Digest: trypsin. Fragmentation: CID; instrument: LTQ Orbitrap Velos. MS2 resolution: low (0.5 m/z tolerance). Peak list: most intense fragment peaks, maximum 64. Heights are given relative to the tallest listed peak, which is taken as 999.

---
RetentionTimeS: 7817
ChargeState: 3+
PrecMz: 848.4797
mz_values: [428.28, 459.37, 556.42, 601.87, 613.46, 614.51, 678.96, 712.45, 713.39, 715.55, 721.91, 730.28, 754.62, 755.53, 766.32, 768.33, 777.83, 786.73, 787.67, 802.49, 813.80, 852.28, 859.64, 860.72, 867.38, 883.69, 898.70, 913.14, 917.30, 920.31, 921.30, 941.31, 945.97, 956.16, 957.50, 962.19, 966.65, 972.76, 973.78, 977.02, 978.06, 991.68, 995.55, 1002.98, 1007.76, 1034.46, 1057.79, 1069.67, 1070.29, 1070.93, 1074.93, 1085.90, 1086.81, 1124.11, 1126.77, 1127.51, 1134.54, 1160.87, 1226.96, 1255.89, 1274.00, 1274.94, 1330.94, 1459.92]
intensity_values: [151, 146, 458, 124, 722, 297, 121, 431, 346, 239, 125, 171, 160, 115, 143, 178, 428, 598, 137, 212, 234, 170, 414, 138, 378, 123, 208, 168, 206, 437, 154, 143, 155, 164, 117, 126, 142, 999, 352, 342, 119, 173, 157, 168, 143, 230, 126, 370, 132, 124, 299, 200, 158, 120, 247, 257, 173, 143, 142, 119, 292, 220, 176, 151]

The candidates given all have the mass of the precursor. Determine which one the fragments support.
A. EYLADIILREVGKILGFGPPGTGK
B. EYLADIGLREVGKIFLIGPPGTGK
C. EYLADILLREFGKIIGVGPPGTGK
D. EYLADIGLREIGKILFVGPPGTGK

(D)

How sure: 0.99
Fragment assignments: 972.76 (y10), 613.46 (y7), 786.73 (b14 2+), 556.42 (y6), 920.31 (y18 2+), 712.45 (y8), 777.83 (b14-H2O 2+), 859.64 (y9), 1069.67 (y21 2+), 973.78 (y10 isotope), 977.02 (y19 2+), 614.51 (y7 isotope), 1274.00 (b11), 1034.46 (y20 2+ or b19-H2O 2+), 1274.94 (b11 isotope), 1085.90 (y11), 1330.94 (b12), 730.28 (b13 2+), 1086.81 (y11 isotope), 459.37 (y5), 1160.87 (b10), 860.72 (y9 isotope), 1255.89 (b11-H2O)